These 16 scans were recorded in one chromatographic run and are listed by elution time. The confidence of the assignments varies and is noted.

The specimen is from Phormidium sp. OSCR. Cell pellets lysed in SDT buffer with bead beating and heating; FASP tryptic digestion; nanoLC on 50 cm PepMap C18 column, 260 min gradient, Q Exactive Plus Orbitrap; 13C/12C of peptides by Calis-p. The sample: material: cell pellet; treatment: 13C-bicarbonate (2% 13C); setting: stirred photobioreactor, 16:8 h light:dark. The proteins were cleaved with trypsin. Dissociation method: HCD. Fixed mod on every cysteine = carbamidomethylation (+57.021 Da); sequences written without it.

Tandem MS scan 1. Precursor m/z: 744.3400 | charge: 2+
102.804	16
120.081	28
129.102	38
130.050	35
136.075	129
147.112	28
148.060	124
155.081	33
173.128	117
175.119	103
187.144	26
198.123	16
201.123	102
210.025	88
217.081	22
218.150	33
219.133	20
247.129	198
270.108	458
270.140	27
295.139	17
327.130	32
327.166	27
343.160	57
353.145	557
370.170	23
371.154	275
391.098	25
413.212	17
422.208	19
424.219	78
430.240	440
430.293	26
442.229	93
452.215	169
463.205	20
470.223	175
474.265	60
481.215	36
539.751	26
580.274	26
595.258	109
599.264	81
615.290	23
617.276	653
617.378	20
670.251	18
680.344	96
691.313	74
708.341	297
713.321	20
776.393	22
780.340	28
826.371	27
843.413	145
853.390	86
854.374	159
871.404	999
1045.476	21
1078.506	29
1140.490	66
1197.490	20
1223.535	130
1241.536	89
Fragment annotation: y1 148.06; y2 247.13; y4 463.21; y6 617.28; y7 780.34; b5 481.22; b6 595.26; b7 708.34; b8 871.40; y1-H2O 130.05; y6-H2O 599.26; b4-NH3 327.13; b7-NH3 691.31; b8-H2O 853.39; b8-NH3 854.37; b12-H2O 1223.54; a7 680.34; a8 843.41; int. PG 155.08; int. TV-CO 173.13; int. TV 201.12; int. DT 217.08; int. PGD 270.11; int. PGDT 371.15; int. PGDTV 470.22; immonium Y 136.08
Shortlist:
1. GAQSHNLYPGDTVE, 0.99
Chemical formula: C63H94N18O24
Explained intensity: 65%
Cleavage: one end was not made by the enzyme

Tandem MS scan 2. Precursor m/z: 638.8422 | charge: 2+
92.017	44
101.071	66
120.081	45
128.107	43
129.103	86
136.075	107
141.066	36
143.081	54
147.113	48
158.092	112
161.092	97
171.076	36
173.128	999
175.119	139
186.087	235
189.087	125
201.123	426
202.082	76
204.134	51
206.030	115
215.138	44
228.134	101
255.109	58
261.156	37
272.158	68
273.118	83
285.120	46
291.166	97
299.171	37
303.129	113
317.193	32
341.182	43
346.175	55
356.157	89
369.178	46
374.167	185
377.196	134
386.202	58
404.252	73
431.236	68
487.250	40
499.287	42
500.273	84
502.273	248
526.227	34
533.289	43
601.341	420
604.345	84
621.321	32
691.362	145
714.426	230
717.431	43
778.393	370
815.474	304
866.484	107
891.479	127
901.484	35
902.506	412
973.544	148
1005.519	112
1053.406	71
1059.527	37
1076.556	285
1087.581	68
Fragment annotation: -
Shortlist: not identified

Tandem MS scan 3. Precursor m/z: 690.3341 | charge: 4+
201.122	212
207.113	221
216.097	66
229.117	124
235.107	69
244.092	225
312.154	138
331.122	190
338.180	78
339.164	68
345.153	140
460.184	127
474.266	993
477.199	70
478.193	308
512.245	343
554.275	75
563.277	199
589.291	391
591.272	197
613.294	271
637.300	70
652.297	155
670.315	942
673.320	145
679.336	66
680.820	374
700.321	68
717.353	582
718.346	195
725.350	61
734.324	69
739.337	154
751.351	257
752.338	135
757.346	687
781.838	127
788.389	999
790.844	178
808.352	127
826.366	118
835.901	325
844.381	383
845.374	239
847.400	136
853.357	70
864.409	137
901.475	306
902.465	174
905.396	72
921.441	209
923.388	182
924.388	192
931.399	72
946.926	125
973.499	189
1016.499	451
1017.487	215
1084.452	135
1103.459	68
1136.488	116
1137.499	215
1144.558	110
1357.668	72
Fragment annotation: y2 338.18; y4 512.25; y5 613.29; y6 670.32; y7 757.35; y8 844.38; y9 931.40; y15++ 700.32; b2 201.12; b4 477.20; b8 973.50; b12 1357.67; b12++ 679.34; y6-H2O 652.30; y7-H2O 739.34; y8-H2O 826.37; y12-H2O 1084.45; b3-H2O 312.15
Shortlist:
1. VTEM[Oxidation]IVQRPGETPSLGGGSSSGTSSYR via the M+2 peak, 0.90
Chemical formula: C113H186N34O44S
Explained intensity: 29%

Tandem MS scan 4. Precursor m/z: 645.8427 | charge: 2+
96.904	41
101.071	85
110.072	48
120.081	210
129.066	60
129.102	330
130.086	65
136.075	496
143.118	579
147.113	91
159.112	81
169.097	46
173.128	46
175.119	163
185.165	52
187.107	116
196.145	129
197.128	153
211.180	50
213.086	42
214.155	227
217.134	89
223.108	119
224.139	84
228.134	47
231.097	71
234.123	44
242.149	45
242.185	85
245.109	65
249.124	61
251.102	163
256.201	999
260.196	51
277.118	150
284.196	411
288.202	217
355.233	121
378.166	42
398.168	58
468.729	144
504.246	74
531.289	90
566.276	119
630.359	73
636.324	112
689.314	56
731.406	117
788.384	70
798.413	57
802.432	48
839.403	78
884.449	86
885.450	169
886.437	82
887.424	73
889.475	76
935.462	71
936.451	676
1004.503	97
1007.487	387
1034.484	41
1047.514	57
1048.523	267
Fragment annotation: y1 175.12; y2 288.20; y5 531.29; y6 630.36; y7 731.41; y8 802.43; y9 889.48; y10 1004.50; b2 187.11; b2-H2O 169.10; a2 159.11; precursor-H2O++ 636.32
Shortlist:
1. VSVDSATVAGDIR via the M+1 peak, 0.90
Chemical formula: C53H92N16O21
Explained intensity: 14%

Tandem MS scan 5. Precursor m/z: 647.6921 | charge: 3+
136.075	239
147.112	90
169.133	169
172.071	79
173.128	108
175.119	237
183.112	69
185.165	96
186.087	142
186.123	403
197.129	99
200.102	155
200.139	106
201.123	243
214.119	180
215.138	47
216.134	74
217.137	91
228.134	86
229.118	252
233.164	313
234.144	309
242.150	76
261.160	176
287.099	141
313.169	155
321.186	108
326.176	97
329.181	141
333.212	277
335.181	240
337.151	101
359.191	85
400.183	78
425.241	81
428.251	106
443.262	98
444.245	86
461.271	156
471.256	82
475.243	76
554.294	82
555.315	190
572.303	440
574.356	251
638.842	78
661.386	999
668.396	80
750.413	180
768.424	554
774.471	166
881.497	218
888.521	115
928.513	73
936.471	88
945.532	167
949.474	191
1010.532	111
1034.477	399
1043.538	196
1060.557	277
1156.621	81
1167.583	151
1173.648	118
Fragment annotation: y1 147.11; y2 234.14; y3 333.21; y4 461.27; y5 574.36; y6 661.39; y7 774.47; y8 888.52; y9 945.53; y10 1060.56; y11 1173.65; b2 214.12; b4 471.26; b5 572.30; b6++ 335.18; b7 768.42; y2-H2O 216.13; y4-H2O 443.26; y4-NH3 444.25; y9-NH3 928.51; y10-NH3 1043.54; y11-NH3 1156.62; b5-H2O 554.29; b6-H2O++ 326.18; b7-H2O 750.41; a2 186.12; int. PV-CO 169.13; int. GN 172.07; int. IS-CO 173.13; int. IS-H2O 183.11; int. PV 197.13; int. NI-CO 200.14; int. IS 201.12; int. NI 228.13; int. LD 229.12; int. LQ 242.15; int. DGN 287.10; int. SLQ 329.18; int. KET 359.19; int. LDGN 400.18; int. PVLD 425.24; int. NISL 428.25
Shortlist:
1. NVKETPVLDGNISLQVSK, 0.99
Chemical formula: C84H145N23O29
Explained intensity: 69%
Cleavage: one end was not made by the enzyme

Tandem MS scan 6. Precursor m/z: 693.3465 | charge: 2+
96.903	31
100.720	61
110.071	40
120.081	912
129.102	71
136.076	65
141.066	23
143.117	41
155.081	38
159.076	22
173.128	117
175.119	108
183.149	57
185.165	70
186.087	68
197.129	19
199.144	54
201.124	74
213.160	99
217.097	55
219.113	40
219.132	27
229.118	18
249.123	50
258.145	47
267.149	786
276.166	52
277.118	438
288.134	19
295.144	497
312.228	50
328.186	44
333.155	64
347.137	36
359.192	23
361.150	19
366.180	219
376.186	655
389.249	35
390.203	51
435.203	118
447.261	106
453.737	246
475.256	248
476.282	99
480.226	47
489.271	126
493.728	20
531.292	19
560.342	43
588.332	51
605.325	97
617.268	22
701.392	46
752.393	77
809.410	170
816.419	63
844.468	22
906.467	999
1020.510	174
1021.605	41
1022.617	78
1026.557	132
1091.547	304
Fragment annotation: -
Shortlist: unknown

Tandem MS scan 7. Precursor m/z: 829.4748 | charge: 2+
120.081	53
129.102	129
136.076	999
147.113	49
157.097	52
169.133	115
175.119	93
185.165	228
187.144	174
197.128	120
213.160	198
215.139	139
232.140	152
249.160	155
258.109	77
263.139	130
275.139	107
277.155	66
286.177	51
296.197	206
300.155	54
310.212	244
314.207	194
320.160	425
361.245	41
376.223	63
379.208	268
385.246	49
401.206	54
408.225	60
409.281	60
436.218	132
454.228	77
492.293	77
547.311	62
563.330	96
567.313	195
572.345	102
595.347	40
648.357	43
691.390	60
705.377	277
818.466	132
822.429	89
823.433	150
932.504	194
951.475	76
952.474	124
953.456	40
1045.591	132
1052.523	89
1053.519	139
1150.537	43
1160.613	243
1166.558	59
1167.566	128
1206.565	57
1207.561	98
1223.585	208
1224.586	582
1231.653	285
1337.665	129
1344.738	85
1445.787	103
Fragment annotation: -
Shortlist: no confident match

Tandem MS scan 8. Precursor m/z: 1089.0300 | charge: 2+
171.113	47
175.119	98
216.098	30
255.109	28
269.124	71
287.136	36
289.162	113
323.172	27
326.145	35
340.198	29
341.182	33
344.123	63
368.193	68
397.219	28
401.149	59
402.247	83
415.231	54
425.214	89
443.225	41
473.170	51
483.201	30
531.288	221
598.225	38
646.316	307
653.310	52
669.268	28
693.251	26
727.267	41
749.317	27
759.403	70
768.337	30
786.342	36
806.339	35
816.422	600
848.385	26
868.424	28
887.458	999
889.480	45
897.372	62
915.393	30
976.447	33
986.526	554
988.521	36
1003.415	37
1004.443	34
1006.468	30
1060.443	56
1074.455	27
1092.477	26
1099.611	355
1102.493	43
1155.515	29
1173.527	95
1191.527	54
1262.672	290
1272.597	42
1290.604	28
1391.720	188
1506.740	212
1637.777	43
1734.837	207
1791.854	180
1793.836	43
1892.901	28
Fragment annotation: y1 175.12; y2 289.16; y3 402.25; y4 531.29; y5 646.32; y6 759.40; y7 816.42; y8 887.46; y9 986.53; y10 1099.61; y11 1262.67; y12 1391.72; y13 1506.74; y14 1637.78; y15 1734.84; y16 1791.85; y17 1892.90; b2 171.11; b6 443.23; b9 786.34; b10 915.39; b12 1191.53; b13 1290.60; b5-H2O 368.19; b6-H2O 425.21; b8-H2O 653.31; b9-H2O 768.34; b10-H2O 897.37; b11-H2O 1060.44; b12-H2O 1173.53; b13-H2O 1272.60; a6 415.23; int. GGT 216.10; int. AGGT 287.14; int. GPMD 401.15; int. PMDE 473.17; int. PMDEYL 749.32
Shortlist:
1. VAGGTGPMDEYLVAGIDEINR, 0.99
Chemical formula: C93H149N25O33S
Explained intensity: 85%
Cleavage: one end was not made by the enzyme

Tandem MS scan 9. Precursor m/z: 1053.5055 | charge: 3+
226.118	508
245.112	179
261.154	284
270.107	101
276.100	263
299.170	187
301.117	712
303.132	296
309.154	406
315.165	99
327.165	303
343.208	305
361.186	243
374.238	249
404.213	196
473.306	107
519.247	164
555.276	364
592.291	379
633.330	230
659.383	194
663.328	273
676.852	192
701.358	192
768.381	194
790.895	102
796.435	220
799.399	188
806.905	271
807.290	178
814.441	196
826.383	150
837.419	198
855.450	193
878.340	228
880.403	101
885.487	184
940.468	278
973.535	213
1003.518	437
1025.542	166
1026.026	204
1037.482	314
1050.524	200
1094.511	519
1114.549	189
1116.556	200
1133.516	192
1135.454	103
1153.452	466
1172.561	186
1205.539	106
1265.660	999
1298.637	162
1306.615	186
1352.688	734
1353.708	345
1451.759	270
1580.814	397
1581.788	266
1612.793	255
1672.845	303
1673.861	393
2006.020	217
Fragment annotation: y2 261.15; y3 374.24; y4 473.31; y5 659.38; y6 796.44; y11 1265.66; y11++ 633.33; y12 1352.69; y12++ 676.85; y13 1451.76; y14 1580.81; y14++ 790.90; y18 2006.02; y18++ 1003.52; b3 276.10; b11 1153.45; b11-H2O 1135.45; int. PGD 270.11; int. PQT-H2O 309.15; int. PQT 327.17; int. PQTVQ[Deamidated] 555.28
Shortlist:
1. M[Oxidation]GADNGMLAFEPQTVQ[Deamidated]VSPGDTVHWVINK, 0.75
2. MGADNGM[Oxidation]LAFEPQTVQ[Deamidated]VSPGDTVHWVINK, 0.10

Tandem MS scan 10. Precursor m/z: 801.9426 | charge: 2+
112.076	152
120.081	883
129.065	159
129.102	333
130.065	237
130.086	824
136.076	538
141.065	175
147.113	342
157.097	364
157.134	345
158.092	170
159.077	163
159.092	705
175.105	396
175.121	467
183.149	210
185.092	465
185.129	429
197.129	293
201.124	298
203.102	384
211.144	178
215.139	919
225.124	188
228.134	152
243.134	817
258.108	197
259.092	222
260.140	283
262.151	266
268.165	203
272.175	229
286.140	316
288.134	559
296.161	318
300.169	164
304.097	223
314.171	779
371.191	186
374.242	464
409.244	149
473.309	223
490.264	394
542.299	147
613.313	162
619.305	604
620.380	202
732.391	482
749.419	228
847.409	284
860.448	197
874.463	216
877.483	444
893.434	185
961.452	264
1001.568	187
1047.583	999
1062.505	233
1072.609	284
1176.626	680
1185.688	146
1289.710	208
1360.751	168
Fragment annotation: -
Shortlist: no reliable match

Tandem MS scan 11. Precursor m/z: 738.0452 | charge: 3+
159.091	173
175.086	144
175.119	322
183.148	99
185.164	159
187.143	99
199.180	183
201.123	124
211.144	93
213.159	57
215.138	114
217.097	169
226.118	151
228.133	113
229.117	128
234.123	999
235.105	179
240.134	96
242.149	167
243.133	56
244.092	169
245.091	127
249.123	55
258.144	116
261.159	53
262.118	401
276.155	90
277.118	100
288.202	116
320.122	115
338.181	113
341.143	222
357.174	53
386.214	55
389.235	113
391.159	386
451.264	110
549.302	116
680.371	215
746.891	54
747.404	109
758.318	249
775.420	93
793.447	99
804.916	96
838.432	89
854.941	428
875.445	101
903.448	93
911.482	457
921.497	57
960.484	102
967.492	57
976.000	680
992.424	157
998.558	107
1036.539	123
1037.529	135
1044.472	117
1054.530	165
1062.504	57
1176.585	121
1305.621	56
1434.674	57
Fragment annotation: y2 276.16; y6 775.42; y14++ 854.94; y15++ 911.48; y16++ 976.00; b2 262.12; b3 391.16; y2-H2O 258.14; y16-NH3++ 967.49; b2-NH3 245.09; a2 234.12
Shortlist:
1. NFEITDAIRDYVE[Methyl]EKVEK, 0.15
2. NFEITDAIRDYVEE[Methyl]KVEK, 0.15
3. NFEITDAIRDYVEEK[Methyl]VEK, 0.05
4. something unlisted, 0.65

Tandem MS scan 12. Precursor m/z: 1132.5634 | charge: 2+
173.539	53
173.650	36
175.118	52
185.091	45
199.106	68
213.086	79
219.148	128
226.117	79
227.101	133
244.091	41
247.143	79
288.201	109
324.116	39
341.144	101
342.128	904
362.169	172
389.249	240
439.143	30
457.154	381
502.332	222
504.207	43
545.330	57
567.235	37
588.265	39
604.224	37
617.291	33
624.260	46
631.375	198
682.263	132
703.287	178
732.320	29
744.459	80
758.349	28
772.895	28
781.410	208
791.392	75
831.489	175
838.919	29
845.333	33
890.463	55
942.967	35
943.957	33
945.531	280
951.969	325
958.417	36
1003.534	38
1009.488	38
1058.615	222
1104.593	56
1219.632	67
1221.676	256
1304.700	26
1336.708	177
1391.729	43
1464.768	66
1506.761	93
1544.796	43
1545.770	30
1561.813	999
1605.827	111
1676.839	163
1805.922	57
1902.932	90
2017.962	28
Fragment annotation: -
Shortlist: unidentified

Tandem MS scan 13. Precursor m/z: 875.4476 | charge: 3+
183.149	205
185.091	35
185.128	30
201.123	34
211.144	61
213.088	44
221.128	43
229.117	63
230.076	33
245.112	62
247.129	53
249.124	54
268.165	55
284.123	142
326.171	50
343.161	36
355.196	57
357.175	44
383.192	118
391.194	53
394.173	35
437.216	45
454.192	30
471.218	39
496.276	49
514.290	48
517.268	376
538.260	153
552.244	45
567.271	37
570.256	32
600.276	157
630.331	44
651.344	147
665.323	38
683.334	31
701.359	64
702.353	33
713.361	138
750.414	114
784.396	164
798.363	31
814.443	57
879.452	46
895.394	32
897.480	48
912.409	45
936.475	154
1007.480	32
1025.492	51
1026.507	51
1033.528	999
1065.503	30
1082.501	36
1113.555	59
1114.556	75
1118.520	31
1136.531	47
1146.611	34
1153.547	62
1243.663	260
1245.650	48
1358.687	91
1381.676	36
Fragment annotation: y3 391.19; y4 538.26; y5 651.34; y5++ 326.17; y6 750.41; y7 879.45; y8 936.48; y9 1033.53; y9++ 517.27; y10 1146.61; y11 1243.66; y12 1358.69; b2 249.12; b5 570.26; b6 683.33; b7 798.36; b8 912.41; b9 1025.49; b10 1082.50; b11 1153.55; b13 1381.68; b3-H2O 394.17; b5-H2O 552.24; b6-H2O 665.32; b9-H2O 1007.48; b11-NH3 1136.53; a2 221.13; int. PI-CO 183.15; int. DP-CO 185.09; int. AI 185.13; int. ID-CO 201.12; int. PI 211.14; int. DP 213.09; int. ID 229.12; int. DN 230.08; int. IPG 268.17; int. PGQ[Deamidated] 284.12; int. IDN 343.16; int. GAID 357.18; int. PGQ[Deamidated]V 383.19; int. PGQ[Deamidated]VL 496.28
Shortlist:
1. FTYSAIDNLGAIDPIPGQ[Deamidated]VLFTDR, 0.99
Chemical formula: C120H182N28O38
Explained intensity: 74%

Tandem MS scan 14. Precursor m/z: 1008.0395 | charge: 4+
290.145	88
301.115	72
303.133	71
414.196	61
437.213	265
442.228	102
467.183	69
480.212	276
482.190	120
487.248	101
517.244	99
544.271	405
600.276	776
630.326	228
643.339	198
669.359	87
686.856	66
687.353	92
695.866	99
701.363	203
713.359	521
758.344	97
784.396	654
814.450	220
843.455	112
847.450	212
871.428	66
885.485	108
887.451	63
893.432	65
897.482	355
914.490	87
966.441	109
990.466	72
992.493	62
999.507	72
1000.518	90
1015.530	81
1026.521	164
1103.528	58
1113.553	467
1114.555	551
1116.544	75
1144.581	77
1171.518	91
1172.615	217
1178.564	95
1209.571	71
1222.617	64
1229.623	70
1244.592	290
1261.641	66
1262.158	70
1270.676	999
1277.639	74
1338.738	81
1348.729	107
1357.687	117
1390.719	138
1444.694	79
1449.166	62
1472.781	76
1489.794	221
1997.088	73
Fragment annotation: y5 487.25; y6 544.27; y7 643.34; y9 843.46; y10 914.49; y11 1015.53; y13 1229.62; y20++ 1000.52; y24++ 1172.62; y26++ 1270.68; y26+++ 847.45; y28++ 1348.73; b13 1390.72; b13++ 695.87; b14 1489.79; y10-NH3 897.48; b10-NH3 1116.54; b13-H2O++ 686.86; b13-NH3++ 687.35; b14-NH3 1472.78; b25-H2O++ 1262.16; int. PVGST 442.23
Shortlist:
1. VLN[Deamidated]GLKETYNSLGVPVGSTVQAIQAMKDVTASLVGPDAGK, 0.65
2. VLNGLKETYN[Deamidated]SLGVPVGSTVQAIQAMKDVTASLVGPDAGK, 0.10
3. something unlisted, 0.25

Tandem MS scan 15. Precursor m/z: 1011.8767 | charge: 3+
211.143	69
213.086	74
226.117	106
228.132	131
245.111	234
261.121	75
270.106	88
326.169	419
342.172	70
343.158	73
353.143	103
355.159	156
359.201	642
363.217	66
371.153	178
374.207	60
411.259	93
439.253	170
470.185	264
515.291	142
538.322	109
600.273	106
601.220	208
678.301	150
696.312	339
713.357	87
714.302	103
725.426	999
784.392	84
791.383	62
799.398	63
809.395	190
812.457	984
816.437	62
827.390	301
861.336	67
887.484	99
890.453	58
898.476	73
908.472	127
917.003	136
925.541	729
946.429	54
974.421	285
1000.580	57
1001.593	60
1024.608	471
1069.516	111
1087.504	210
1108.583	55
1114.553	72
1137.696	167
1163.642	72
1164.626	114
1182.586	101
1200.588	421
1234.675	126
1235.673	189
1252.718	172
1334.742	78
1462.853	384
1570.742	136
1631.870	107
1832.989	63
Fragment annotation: y3 359.20; y5 515.29; y7 725.43; y7++ 363.22; y8 812.46; y9 925.54; y10 1024.61; y11 1137.70; y12 1252.72; y14 1462.85; y18 1832.99; y18++ 917.00; b7 827.39; b9 1087.50; b10 1200.59; b14 1570.74; y3-NH3 342.17; b10-H2O 1182.59; a7 799.40; int. LP 211.14; int. PD 213.09; int. PQ 226.12; int. PY 261.12; int. PDG 270.11; int. LPD 326.17; int. PQE 355.16; int. PDGT 371.15; int. PYL 374.21; int. LSPL 411.26; int. PLDI 439.25; int. PQED 470.19; int. PLDIV 538.32
Shortlist:
1. ILPQEDMPYLPDGTPLDIVLSPLGVPSR via the M+1 peak, 0.90
Chemical formula: C138H222N32O42S
Explained intensity: 68%

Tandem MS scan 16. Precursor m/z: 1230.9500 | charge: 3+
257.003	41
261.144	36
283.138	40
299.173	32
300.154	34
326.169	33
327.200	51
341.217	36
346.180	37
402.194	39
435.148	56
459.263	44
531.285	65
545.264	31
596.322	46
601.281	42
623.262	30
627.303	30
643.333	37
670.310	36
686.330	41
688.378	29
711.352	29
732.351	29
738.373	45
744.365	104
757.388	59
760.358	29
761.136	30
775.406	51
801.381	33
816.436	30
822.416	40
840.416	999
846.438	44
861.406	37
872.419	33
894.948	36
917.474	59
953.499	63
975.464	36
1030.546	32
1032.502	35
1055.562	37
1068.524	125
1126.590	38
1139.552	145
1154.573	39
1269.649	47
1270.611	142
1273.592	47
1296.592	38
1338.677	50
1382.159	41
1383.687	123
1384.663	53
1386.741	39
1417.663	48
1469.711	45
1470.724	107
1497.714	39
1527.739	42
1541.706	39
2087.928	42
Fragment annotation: y4 531.29; y7 840.42; y8 953.50; y9 1068.52; y10 1139.55; y11 1270.61; y12 1383.69; b3 327.20; b10 1055.56; b12 1269.65; b14-NH3 1470.72; int. ADL 300.15; int. DLP 326.17; int. LNI 341.22; int. FGDD 435.15
Shortlist:
1. VLNITTQDGLDVAFATFGDDVIIMADLPPDQLDR via the M+2 peak, 0.90
Chemical formula: C163H258N40O55S
Explained intensity: 51%